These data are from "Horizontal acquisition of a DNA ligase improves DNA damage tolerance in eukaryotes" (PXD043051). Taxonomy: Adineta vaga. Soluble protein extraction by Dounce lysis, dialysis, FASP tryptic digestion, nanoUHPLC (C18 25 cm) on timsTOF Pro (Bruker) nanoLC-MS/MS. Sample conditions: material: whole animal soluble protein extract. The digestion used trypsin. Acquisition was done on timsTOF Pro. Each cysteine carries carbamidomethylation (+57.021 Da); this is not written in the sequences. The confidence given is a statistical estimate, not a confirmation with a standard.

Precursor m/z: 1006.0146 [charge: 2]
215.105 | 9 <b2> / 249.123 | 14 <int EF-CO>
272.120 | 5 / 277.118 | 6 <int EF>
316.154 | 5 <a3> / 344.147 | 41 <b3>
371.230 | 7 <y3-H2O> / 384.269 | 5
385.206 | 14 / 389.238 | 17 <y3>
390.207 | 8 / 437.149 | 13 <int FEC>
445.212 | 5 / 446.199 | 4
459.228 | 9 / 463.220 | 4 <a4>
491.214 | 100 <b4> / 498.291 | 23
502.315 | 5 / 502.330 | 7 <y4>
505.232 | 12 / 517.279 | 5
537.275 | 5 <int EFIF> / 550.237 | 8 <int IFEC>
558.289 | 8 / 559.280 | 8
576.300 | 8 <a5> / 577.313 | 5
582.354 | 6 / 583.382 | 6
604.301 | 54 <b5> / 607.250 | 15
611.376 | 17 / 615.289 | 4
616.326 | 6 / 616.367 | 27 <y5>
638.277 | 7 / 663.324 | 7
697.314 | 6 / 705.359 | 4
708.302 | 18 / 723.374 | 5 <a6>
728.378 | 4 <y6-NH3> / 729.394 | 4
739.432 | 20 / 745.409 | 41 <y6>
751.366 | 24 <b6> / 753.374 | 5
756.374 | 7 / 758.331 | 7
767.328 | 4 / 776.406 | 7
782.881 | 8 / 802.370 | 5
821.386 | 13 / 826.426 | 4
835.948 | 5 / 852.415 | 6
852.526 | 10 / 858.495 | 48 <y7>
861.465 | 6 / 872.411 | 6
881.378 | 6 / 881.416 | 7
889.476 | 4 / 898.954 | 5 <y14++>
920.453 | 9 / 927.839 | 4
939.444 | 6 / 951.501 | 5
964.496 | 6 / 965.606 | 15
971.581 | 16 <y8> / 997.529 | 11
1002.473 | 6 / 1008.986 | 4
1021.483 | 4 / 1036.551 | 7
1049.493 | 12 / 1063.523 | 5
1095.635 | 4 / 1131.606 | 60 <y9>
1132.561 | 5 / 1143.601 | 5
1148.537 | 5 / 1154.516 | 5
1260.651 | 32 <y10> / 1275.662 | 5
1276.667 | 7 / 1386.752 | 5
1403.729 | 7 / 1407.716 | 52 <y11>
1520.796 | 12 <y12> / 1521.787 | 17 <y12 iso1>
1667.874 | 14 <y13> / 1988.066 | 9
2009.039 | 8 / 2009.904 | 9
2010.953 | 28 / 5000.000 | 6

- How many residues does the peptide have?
  Number of residues: 16.

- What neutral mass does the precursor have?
  Evaluating 2 × (m/z − 1.00728) gives 2010.015 Da.

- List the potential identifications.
  DVEFIFECIIENIELK, very high, 99%

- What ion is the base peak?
  You are looking at b4 at m/z 491.214, which corresponds to the first 4 residues (DVEF), charge 1+.

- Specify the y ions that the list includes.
  y3, y4, y5, y6, y7, y8, y9, y10, y11, y12, y13 and y14.

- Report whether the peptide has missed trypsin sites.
  Missed sites: 0.